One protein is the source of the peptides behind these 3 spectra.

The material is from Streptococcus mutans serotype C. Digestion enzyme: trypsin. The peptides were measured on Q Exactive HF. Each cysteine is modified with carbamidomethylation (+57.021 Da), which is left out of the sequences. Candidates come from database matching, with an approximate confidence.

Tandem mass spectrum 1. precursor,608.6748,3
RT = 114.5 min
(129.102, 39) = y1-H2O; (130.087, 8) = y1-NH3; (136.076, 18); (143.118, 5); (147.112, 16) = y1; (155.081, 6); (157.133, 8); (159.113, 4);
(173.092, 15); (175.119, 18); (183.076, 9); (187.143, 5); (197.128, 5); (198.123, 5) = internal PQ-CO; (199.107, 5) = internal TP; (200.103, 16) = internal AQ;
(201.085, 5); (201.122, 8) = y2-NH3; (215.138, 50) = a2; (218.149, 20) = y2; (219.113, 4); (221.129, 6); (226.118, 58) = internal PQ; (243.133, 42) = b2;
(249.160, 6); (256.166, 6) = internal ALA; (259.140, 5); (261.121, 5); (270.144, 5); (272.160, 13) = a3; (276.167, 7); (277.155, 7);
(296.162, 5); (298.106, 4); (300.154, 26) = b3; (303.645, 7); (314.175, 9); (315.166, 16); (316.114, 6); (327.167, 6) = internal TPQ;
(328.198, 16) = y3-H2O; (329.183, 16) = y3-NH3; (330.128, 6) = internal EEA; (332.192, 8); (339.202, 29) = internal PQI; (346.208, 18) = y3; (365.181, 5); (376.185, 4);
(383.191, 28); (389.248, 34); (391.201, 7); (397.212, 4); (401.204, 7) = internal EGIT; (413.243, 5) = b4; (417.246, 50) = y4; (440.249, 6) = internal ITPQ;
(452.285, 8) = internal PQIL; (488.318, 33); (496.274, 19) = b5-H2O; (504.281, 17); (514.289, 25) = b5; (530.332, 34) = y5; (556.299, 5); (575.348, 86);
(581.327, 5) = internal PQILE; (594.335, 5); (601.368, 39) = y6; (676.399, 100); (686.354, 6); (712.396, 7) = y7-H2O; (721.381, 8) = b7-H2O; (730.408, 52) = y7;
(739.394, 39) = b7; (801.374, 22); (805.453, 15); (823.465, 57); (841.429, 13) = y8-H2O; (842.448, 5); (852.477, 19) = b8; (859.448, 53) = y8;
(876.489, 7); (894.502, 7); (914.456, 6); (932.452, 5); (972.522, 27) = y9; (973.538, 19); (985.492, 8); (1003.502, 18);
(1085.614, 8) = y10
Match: IEGITPQILEEALAQAK
Estimated probability: 99%
Another precursor seems to contribute: EADIKFDLAFTSVLTR (3+), giving y1 175.12, b2 201.09, y2 276.17, b3 316.11, y3 389.25, y4 488.32, y5 575.35, y6 676.40, y7 823.47, y8 894.50, b9 1003.50

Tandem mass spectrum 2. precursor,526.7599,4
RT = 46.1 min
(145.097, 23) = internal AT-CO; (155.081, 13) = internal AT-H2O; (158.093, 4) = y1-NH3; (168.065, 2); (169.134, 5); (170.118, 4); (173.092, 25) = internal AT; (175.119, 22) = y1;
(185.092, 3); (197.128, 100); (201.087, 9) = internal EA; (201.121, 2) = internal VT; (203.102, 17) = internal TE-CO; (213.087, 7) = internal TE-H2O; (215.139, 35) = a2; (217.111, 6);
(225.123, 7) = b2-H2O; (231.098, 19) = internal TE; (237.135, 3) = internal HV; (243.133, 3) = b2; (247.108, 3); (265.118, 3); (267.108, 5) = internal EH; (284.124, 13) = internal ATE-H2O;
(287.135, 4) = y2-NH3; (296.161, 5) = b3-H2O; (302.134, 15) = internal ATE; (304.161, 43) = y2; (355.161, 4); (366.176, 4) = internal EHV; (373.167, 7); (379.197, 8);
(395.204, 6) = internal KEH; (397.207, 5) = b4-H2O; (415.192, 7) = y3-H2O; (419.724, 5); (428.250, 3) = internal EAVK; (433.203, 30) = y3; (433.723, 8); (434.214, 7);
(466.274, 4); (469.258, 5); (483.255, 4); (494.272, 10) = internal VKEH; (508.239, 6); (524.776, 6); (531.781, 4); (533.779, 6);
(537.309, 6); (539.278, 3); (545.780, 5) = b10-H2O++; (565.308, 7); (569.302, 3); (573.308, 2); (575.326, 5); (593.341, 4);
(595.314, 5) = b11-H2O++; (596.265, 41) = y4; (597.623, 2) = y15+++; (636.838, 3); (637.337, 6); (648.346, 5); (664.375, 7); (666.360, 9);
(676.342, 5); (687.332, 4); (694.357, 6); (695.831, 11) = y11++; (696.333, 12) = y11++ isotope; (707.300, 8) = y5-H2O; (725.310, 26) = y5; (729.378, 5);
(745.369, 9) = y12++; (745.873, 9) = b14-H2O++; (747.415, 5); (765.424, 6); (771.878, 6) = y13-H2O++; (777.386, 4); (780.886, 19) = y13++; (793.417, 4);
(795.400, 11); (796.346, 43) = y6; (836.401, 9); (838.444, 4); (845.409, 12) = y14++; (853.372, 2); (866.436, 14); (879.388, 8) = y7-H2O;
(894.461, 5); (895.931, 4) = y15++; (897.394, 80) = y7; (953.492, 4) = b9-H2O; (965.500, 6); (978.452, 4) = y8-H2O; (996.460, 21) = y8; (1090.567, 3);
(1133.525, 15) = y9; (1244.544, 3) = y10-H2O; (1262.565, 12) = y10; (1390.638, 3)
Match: EIATEAVKEHVTAEYEER
Estimated probability: 99%

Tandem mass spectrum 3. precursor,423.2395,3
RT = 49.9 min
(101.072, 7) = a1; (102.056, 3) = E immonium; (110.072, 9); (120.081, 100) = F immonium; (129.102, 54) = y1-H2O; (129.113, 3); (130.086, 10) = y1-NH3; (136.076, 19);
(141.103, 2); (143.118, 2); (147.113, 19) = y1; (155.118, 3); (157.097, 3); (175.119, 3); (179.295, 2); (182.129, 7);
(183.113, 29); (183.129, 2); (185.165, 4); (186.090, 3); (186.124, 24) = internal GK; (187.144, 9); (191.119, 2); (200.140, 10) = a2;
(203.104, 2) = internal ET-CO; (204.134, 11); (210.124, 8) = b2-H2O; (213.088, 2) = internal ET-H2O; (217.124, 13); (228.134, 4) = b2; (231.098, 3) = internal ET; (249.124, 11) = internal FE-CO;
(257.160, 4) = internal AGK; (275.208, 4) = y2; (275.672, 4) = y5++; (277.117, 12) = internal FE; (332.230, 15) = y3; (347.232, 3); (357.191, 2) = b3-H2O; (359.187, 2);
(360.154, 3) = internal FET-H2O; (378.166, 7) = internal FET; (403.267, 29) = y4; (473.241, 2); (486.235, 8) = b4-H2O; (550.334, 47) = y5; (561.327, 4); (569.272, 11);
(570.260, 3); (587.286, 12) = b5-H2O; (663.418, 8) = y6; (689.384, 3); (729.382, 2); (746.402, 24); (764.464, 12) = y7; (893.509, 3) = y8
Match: QVFETIFAGKK
Estimated probability: 99%

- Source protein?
  Polyribonucleotide nucleotidyltransferase (pnp, Q8DWB2).

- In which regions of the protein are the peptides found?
  QVFETIFAGKK (4-14), EIATEAVKEHVTAEYEER (265-282), IEGITPQILEEALAQAK (514-530).

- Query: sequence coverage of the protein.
  A total of 46 of 730 residues (6%).